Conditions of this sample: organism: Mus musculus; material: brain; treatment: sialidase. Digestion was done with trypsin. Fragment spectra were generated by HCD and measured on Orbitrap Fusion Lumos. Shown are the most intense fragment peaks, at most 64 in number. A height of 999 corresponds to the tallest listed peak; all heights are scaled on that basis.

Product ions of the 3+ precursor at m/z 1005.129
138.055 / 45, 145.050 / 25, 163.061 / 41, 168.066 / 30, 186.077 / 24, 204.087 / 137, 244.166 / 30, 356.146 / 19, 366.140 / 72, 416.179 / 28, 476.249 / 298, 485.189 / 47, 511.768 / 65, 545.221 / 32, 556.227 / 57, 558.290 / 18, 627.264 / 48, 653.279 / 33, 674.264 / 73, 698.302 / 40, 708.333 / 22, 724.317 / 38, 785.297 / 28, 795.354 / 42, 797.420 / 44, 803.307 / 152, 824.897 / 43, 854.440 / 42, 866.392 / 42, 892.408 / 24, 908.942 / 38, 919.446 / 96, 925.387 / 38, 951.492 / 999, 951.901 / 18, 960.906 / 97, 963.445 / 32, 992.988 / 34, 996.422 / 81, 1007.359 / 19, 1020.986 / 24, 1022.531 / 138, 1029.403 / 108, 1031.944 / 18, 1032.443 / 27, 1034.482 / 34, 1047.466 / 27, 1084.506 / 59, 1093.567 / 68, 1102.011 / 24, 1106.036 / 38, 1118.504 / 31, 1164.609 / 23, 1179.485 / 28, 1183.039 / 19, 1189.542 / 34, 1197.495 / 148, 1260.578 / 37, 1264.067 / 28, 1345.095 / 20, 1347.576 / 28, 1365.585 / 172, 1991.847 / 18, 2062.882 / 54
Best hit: SEGAAEEQ[Deamidated]PEPAPAPEQ[Deamidated]EAAAPGPAAGGEAPK [strong, 90%]
Modified residues: deamidation on Q8 and deamidation on Q17; Monoisotopic mass: 3012.3472 Da; Share of listed intensity explained: 69%; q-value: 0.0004; Protein: Brain acid soluble protein 1 (Basp1, Q91XV3); Location: 92-123; Measured neutral mass: 3012.365 Da
Annotated peaks: 244.166 is y2; 356.146 is internal EQ[Deamidated]P; 416.179 is b5; 476.249 is y11++; 485.189 is internal EEQ[Deamidated]P; 511.768 is y12++; 545.221 is b6; 556.227 is internal PEQ[Deamidated]EA; 558.290 is y6; 627.264 is internal PEQ[Deamidated]EAA; 653.279 is internal PAPEQ[Deamidated]E; 674.264 is b7; 785.297 is b8-H2O; 797.420 is y9; 803.307 is b8; 824.897 is y18++; 854.440 is y10; 908.942 is y20++; 951.492 is y11; 992.988 is y22++; 1022.531 is y12; 1029.403 is b10; 1093.567 is y13; 1106.036 is y24++; 1164.609 is y14; 1179.485 is b12-H2O; 1197.495 is b12; 1347.576 is b14-H2O; 1365.585 is b14; 1991.847 is b20; 2062.882 is b21